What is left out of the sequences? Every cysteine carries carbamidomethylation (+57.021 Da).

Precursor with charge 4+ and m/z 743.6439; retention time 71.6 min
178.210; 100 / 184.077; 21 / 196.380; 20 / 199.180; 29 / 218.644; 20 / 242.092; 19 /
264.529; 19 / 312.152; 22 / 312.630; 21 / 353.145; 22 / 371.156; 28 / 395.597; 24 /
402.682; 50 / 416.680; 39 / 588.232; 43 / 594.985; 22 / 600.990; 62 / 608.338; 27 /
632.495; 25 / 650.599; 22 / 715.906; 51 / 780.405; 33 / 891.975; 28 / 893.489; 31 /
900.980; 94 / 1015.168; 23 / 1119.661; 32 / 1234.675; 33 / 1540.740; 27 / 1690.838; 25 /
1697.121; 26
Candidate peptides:
1. ILPVEDM(ox)PFLPDGTPVDIILNTHGVPR	low
Measured neutral mass: 2970.546 Da
Interpreted peaks:
178.210; 100 <?> / 184.077; 21 <?> / 196.380; 20 <?> / 199.180; 29 <a2> / 218.644; 20 <?> / 242.092; 19 <?> /
264.529; 19 <?> / 312.152; 22 <internal-PVD> / 312.630; 21 <?> / 353.145; 22 <?> / 371.156; 28 <internal-PDGT> / 395.597; 24 <?> /
402.682; 50 <?> / 416.680; 39 <?> / 588.232; 43 <internal-PVEDM(ox)> / 594.985; 22 <?> / 600.990; 62 <y17(3+)> / 608.338; 27 <?> /
632.495; 25 <?> / 650.599; 22 <?> / 715.906; 51 <y13(2+)> / 780.405; 33 <y7> / 891.975; 28 <y17-H2O(2+)> / 893.489; 31 <y8> /
900.980; 94 <y17(2+)> / 1015.168; 23 <?> / 1119.661; 32 <y10> / 1234.675; 33 <y11> / 1540.740; 27 <?> / 1690.838; 25 <?> /
1697.121; 26 <?>

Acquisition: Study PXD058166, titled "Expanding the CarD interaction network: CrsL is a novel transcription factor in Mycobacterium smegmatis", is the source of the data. Origin (species): Mycolicibacterium smegmatis. Conditions of this sample: material: cells; genotype: CarD-FLAG; treatment: anhydrotetracycline induction; dose: 1 ng/mL anhydrotetracycline; time: exponential phase (6 h); medium: Middlebrook 7H9 with 0.2% glycerol and 0.05% Tween 80; extract: anti-FLAG immunoprecipitation eluate. Proteins were cut into peptides with trypsin. Peptides were fragmented with HCD and the spectra were recorded on Orbitrap Fusion Lumos.